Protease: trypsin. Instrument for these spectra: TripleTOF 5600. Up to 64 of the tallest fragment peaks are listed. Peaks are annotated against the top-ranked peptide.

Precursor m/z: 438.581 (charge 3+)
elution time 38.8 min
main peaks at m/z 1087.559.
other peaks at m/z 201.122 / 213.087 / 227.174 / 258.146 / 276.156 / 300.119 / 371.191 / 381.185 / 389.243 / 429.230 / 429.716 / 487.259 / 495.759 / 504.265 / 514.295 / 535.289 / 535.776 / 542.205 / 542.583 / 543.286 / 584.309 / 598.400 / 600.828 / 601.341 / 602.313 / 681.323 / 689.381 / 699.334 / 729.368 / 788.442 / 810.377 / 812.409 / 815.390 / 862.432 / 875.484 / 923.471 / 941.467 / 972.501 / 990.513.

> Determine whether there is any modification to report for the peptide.
No, there is none to report.

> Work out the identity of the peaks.
m/z 276.156: y2
m/z 389.243: y3
m/z 504.265: y4
m/z 689.381: y6
m/z 788.442: y7
m/z 875.484: y8
m/z 990.513: y9
m/z 495.759: y9^2
m/z 1087.559: y10
m/z 600.828: y11^2
m/z 227.174: b2
m/z 584.309: b11^2
m/z 258.146: y2-H2O
m/z 972.501: y9-H2O
m/z 535.289: y10-H2O^2
m/z 535.776: y10-NH3^2
m/z 213.087: int(PD)
m/z 300.119: int(PDS)

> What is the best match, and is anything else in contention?
LIPDSVGKDIEK
Estimated confidence: 99%
Competing matches: none

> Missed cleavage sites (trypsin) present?
Missed cleavages: 1; C-terminal to K8.